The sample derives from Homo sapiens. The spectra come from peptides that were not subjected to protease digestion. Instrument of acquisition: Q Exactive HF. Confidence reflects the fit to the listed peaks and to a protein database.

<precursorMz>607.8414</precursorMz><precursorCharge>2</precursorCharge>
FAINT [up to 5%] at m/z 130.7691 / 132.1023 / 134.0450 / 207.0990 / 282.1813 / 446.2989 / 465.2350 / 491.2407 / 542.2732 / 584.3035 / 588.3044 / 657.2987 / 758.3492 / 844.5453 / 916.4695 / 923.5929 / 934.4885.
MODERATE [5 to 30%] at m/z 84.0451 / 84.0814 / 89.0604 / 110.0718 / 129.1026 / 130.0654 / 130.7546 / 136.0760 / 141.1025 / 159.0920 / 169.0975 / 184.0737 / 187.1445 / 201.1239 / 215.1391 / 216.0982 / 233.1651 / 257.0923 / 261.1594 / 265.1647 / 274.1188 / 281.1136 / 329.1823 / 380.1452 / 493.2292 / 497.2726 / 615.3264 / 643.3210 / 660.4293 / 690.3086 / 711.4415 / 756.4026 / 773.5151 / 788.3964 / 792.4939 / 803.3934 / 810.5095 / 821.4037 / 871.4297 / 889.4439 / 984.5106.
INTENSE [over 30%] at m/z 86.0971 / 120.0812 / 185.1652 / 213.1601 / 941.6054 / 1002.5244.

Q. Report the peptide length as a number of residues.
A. It has 11 residues.

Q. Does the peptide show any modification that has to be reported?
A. No, there is none to report.

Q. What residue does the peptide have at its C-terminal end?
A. L/I, that is, leucine or isoleucine.

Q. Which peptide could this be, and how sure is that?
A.
* LVLTGFSHIDL [high, 99%]

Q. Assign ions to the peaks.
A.
- immonium L/I, 86.0971
- immonium H, 110.0718
- immonium F, 120.0812
- y1, 132.1023
- a2, 185.1652
- internal-LT-CO, 187.1445
- b2, 213.1601
- internal-LT, 215.1391
- y4, 497.2726
- y5, 584.3035
- y7, 788.3964
- y8-H2O, 871.4297
- y8, 889.4439
- y9-H2O, 984.5106
- y9, 1002.5244